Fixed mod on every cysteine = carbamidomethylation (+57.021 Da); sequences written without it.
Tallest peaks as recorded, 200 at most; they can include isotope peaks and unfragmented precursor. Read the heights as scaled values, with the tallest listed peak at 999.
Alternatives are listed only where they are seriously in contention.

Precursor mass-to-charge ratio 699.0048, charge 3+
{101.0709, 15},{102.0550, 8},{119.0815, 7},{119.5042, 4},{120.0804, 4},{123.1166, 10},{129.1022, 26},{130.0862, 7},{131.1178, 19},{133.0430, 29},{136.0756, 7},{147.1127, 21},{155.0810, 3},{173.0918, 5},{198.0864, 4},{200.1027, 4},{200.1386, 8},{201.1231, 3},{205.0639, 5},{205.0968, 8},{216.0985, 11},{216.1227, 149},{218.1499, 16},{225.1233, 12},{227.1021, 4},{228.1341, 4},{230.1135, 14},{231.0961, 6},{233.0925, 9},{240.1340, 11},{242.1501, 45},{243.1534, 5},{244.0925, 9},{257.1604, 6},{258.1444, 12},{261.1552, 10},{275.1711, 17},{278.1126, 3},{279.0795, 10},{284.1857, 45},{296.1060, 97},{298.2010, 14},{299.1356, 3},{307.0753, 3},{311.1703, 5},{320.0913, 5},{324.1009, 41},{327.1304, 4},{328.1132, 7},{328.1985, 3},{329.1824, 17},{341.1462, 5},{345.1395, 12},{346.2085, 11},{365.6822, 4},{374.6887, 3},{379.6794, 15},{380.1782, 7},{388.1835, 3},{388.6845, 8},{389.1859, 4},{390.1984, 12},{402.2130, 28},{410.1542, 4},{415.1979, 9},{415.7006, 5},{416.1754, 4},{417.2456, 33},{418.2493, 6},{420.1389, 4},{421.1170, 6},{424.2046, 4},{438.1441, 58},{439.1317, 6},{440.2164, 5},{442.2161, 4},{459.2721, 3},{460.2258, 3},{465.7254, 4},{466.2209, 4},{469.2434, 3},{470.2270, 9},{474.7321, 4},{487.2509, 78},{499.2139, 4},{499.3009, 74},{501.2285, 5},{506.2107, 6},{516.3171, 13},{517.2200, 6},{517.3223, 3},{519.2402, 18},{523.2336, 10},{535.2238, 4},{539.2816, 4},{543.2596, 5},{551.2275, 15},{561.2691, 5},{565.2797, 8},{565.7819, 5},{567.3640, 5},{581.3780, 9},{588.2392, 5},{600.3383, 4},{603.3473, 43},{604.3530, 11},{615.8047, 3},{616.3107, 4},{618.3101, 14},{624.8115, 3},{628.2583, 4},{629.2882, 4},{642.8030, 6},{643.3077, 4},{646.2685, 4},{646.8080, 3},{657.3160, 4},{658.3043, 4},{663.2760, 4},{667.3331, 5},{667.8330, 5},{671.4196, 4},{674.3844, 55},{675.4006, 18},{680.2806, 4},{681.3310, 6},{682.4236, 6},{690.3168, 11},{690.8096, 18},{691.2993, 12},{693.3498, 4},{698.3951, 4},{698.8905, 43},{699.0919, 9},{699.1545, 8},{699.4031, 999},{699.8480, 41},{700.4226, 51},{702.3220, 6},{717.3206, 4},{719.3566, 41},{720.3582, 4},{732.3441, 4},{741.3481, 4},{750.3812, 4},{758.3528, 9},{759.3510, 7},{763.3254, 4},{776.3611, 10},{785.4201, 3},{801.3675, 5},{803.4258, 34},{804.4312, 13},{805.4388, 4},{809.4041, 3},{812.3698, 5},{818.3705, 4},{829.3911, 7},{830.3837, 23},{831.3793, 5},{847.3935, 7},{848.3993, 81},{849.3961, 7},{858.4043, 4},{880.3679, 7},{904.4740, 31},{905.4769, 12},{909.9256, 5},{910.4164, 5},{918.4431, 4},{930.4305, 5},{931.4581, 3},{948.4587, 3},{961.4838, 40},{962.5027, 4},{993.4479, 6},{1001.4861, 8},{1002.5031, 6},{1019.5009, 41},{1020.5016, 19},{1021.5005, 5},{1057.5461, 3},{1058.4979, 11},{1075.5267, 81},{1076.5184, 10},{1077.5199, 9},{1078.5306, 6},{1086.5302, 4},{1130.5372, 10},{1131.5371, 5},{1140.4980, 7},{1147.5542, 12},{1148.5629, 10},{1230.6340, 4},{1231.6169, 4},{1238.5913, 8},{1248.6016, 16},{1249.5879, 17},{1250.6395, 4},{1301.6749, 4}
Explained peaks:
147.1127,y1
218.1499,y2
346.2085,y3
417.2456,y4
516.3171,y5
603.3473,y6
674.3844,y7
803.4258,y8
402.2130,y8^2
904.4740,y9
1019.5009,y10
1147.5542,y11
1248.6016,y12
624.8115,y12^2
242.1501,b2
329.1824,b3
460.2258,b4
561.2691,b5
776.3611,b7
847.3935,b8
129.1022,y1-H2O
130.0862,y1-NH3
200.1386,y2-H2O
201.1231,y2-NH3
328.1985,y3-H2O
785.4201,y8-H2O
1001.4861,y10-H2O
1130.5372,y11-NH3
565.2797,y11-H2O^2
615.8047,y12-H2O^2
225.1233,b2-NH3
311.1703,b3-H2O
442.2161,b4-H2O
543.2596,b5-H2O
758.3528,b7-H2O
829.3911,b8-H2O
930.4305,b9-H2O
1058.4979,b10-H2O
240.1340,internal ASV-H2O
258.1444,internal ASV
327.1304,internal TQD-H2O
345.1395,internal TQD
388.1835,internal TNTA
416.1754,internal ATQD
101.0709,Q immonium
102.0550,E immonium
243.1534,b2+i
418.2493,y4+i
517.3223,y5+i
565.7819,y11-H2O^2+i
604.3530,y6+i
616.3107,y12-H2O^2+i
759.3510,b7-H2O+i
804.4312,y8+i
805.4388,y8+2i
905.4769,y9+i
1020.5016,y10+i
1021.5005,y10+2i
1131.5371,y11-NH3+i
1148.5629,y11+i
Suggested sequence: IQSMTNTATQDTEASVAQAK
Estimated probability: 0.99
Other possibilities: none in contention
Cleavages seen: 17 of 19 | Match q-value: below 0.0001 | From protein: 4-hydroxy-3-methylbut-2-en-1-yl diphosphate synthase (flavodoxin) (ispG, A0A6N2WAY4) | Precursor neutral mass: 2093.993 Da | Order taken from the database: I1-Q2, N6-T7
Another precursor seems to contribute: CYNIETVEDQK (2+), giving y2 275.1711, b2 324.1009, y3 390.1984, b3 438.1441, y4 519.2402, b4 551.2275, y5 618.3101, y6 719.3566, y7 848.3993, y8 961.4838, y9 1075.5267, y10 1238.5913

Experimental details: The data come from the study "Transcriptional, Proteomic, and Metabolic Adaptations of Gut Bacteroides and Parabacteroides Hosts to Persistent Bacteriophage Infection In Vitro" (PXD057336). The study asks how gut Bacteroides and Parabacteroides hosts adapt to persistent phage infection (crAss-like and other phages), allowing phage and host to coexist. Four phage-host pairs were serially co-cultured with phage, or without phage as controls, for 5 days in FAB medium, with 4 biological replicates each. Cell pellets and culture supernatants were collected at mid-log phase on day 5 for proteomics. The proteins underwent trypsin digestion. Fragment spectra were generated by HCD and measured on Orbitrap Exploris 480.